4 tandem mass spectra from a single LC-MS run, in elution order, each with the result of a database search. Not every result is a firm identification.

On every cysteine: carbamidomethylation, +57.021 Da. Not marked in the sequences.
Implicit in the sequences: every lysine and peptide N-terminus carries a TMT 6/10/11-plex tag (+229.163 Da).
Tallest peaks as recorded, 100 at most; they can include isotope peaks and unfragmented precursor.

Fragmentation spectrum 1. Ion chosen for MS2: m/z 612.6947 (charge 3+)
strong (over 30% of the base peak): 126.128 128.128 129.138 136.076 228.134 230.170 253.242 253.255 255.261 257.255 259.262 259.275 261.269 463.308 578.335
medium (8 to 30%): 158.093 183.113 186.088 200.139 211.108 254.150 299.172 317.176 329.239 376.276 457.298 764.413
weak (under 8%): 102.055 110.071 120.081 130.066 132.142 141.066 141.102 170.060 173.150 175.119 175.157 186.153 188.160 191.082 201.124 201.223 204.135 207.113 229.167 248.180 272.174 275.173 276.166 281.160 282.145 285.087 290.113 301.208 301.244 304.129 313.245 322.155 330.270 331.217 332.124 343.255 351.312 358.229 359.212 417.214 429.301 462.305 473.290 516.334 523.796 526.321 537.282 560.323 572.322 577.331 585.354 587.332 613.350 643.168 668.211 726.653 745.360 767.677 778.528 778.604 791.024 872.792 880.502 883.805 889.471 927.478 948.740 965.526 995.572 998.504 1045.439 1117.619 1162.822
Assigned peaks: none made
Peptide: not identified

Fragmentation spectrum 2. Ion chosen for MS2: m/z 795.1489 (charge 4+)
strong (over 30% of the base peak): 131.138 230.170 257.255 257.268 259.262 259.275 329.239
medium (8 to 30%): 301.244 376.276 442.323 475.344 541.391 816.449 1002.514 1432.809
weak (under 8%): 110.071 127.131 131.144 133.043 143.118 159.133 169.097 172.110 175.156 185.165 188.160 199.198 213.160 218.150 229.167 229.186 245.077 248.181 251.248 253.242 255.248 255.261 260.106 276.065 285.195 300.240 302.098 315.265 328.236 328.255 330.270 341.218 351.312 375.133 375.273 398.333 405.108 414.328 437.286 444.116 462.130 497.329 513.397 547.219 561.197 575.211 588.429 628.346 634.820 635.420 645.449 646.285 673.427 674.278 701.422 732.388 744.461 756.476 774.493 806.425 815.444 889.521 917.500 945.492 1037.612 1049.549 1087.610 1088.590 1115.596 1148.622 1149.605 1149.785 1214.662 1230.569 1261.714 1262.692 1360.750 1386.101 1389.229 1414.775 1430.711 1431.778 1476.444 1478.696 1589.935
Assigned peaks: none made
Peptide: unknown

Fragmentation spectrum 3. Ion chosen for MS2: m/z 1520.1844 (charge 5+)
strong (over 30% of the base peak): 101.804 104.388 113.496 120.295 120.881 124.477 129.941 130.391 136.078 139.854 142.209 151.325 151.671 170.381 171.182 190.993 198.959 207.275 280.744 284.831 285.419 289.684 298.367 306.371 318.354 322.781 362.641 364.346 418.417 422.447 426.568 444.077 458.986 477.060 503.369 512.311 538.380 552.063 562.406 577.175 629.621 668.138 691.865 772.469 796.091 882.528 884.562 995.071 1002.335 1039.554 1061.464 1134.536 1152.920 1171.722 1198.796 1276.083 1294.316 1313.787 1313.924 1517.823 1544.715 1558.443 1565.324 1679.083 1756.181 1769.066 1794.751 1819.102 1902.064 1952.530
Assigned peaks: none made
Peptide: not identified

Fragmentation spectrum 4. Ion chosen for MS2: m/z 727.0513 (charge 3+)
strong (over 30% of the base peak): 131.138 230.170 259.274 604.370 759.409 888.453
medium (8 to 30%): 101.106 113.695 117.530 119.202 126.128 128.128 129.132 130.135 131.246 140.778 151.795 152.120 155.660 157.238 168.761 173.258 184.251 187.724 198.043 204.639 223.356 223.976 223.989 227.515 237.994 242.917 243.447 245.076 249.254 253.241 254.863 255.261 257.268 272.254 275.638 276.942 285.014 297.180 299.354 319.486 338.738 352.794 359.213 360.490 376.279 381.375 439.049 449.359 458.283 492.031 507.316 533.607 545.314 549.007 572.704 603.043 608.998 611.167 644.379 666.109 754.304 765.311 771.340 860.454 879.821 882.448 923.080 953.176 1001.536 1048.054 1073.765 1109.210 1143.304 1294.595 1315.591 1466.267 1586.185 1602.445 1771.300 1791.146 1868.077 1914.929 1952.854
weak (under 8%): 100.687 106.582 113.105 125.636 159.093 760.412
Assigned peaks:
- 126.128: tag reporter
- 128.128: tag reporter
- 129.132: tag reporter
- 130.135: tag reporter
- 131.138: tag reporter
- 230.170: tag ion
- 359.213: b1
- 376.279: y1
- 458.283: b2
- 507.316: y2
- 545.314: b3
- 604.370: y3
- 644.379: b4
- 759.409: b5
- 760.412: b5 M+1
- 860.454: a6
- 888.453: b6
- 1001.536: b7
Peptide: EVSVDELIDMTNPMK
Certainty: near certain
Other candidates: none in contention
Elemental formula: C88[13C]8H161N19[15N]2O31S2 | Order taken from the database: I8-N12

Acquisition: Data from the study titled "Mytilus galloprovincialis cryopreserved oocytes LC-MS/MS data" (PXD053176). The biological material was derived from Mytilus galloprovincialis. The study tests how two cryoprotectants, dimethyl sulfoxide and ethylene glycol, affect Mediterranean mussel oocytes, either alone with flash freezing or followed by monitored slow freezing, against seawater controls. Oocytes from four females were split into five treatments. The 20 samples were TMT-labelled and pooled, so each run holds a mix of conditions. Conditions of this sample: material: oocytes; multiplexed conditions: seawater control, DMSO 1.5 M, ethylene glycol 1.5 M, each cryoprotectant with flash freezing or monitored slow freezing; fraction: 4. Protease for the digest: trypsin. Acquisition was done on LTQ Orbitrap Elite.